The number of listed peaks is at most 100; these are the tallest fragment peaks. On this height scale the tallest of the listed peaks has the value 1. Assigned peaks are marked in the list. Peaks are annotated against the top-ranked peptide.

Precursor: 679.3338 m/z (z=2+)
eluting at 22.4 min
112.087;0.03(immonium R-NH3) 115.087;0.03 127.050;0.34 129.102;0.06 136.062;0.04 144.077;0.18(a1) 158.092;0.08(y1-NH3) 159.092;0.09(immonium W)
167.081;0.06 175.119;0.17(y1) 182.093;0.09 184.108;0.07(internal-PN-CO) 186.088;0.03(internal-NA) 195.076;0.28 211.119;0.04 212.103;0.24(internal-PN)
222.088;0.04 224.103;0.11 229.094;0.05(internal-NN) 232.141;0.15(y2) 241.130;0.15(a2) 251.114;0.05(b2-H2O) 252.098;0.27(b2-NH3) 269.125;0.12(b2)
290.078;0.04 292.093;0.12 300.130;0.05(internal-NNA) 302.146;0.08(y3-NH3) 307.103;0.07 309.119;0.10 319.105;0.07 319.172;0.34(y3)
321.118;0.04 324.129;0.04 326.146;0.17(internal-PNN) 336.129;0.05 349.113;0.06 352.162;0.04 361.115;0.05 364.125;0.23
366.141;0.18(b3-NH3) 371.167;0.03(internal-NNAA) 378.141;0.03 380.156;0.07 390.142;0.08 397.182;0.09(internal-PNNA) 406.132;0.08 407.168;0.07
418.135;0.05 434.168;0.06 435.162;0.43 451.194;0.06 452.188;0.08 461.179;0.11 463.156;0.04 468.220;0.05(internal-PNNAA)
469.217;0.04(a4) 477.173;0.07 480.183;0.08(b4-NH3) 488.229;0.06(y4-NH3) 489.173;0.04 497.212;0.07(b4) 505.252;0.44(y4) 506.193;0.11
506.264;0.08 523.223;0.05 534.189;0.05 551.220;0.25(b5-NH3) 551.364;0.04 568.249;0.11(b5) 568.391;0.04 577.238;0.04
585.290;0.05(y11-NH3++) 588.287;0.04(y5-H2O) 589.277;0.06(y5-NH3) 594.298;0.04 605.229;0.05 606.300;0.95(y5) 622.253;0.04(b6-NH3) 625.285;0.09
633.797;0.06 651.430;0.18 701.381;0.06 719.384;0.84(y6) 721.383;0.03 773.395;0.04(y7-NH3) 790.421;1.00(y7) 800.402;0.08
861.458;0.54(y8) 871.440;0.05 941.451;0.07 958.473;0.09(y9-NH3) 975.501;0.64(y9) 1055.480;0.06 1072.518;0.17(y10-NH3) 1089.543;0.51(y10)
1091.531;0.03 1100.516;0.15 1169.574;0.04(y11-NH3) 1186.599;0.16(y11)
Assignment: [Carbamidomethyl]-NPNNAALTWSGR (moderate)
Observed mass: 1356.653 Da

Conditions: Taxonomy: Methylomonas sp. Sample conditions: strain: DH-1; material: cells; medium: nitrate mineral salts medium with 20% methane. Protein digestion was performed with trypsin. Fragmentation: HCD; instrument: Q Exactive Plus.